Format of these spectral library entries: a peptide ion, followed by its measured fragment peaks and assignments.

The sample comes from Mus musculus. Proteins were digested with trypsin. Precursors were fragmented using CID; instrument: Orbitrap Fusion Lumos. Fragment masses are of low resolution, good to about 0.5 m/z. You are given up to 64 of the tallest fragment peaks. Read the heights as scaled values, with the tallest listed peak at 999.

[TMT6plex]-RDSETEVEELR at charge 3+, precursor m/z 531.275
175.0	35	y1
230.1	37	?
251.3	65	?
288.1	412	y2
289.1	76	?
345.2	44	?
359.4	79	?
376.3	27	?
386.2	79	b1
400.4	26	?
417.2	51	y3
443.0	30	?
448.9	62	?
459.0	30	?
465.9	32	?
467.1	53	?
472.7	26	?
474.4	172	b6²⁺
481.4	48	?
488.0	32	?
489.2	45	?
495.6	36	?
499.7	48	?
501.1	50	?
502.2	38	?
503.1	36	?
505.2	29	?
505.9	32	?
509.8	373	?
510.9	111	?
513.8	161	?
514.7	27	?
515.5	98	?
516.8	226	?
519.6	34	?
521.2	33	?
522.6	285	?
523.5	32	?
525.5	143	precursor-H2O³⁺
546.3	74	?
560.2	26	?
574.4	63	?
588.1	96	b8²⁺ or b3
588.9	171	?
589.9	27	?
638.7	44	?
639.4	126	?
644.3	43	?
645.3	87	y5
646.4	51	?
653.2	999	b9²⁺
653.9	164	?
682.4	27	?
695.7	28	?
700.4	43	?
709.6	86	b10²⁺
710.4	29	?
717.6	73	?
718.4	75	?
719.0	73	?
719.8	32	?
823.4	45	?
904.5	37	?
905.6	27	?
Match probability: 0.99

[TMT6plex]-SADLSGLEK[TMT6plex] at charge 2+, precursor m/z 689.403
230.2	101	?
317.2	90	b1
376.2	350	y1
388.2	80	b2
416.4	81	?
477.3	149	?
503.3	975	b3
504.2	106	b3 M+1
505.3	150	y2
588.4	111	a4
589.5	91	?
602.9	58	?
610.6	97	?
612.0	64	?
616.4	274	b4
618.3	84	y3
621.1	166	?
639.5	68	?
644.3	108	?
645.5	74	?
646.3	57	?
647.2	119	?
656.5	87	?
657.4	300	?
658.5	53	?
661.2	60	?
662.2	88	?
666.4	86	?
667.6	69	?
668.5	139	?
671.4	174	?
672.6	81	?
673.5	402	?
674.5	119	?
675.4	278	y4
677.6	145	?
680.4	247	precursor-H2O²⁺
681.1	68	?
703.4	128	b5
723.2	98	?
734.4	77	?
757.3	58	?
760.3	68	b6
762.5	227	y5
789.9	107	?
818.0	119	?
825.4	58	?
845.9	90	?
846.6	76	?
873.5	144	b7
875.5	999	y6
876.6	163	y6 M+1
962.6	217	?
990.5	161	y7
1002.6	233	b8
1003.6	75	b8 M+1
1020.4	130	?
1061.5	157	y8
1148.6	167	?
1219.7	348	?
1220.7	368	?
1221.7	206	?
1222.7	213	?
1223.7	263	?
Match probability: 0.99